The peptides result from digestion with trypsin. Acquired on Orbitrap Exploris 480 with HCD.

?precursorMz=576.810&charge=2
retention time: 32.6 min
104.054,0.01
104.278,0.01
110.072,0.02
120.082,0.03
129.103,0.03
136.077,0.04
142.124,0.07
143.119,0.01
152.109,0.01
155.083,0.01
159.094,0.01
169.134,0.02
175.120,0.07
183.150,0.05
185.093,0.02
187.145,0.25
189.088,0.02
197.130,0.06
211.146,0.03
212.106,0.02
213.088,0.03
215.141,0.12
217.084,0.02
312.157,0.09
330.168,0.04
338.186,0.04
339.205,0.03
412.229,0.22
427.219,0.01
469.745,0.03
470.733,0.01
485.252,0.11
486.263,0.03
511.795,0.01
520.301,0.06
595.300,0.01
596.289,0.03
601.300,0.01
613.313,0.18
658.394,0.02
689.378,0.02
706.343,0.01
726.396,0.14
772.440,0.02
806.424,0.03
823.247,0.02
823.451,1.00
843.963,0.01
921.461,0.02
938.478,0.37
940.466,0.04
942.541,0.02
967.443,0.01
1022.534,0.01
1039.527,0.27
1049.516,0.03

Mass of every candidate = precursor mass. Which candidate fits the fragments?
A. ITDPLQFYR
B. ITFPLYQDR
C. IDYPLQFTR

ITDPLQFYR, candidate A.

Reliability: 99%
Labelled peaks:
* 120.082 = imm F
* 136.077 = imm Y
* 175.120 = y1
* 183.150 = int. PL-28
* 185.093 = int. DP-28
* 187.145 = a2
* 189.088 = int. TD-28
* 197.130 = b2-18
* 211.146 = int. PL
* 213.088 = int. DP
* 215.141 = b2
* 217.084 = int. TD
* 312.157 = b3-18
* 330.168 = b3
* 338.186 = y2
* 339.205 = int. PLQ
* 412.229 = y6(2+)
* 427.219 = b4
* 469.745 = y7(2+)
* 485.252 = y3
* 595.300 = y4-18
* 596.289 = y4-17
* 613.313 = y4
* 726.396 = y5
* 806.424 = y6-17
* 823.451 = y6
* 938.478 = y7
* 1039.527 = y8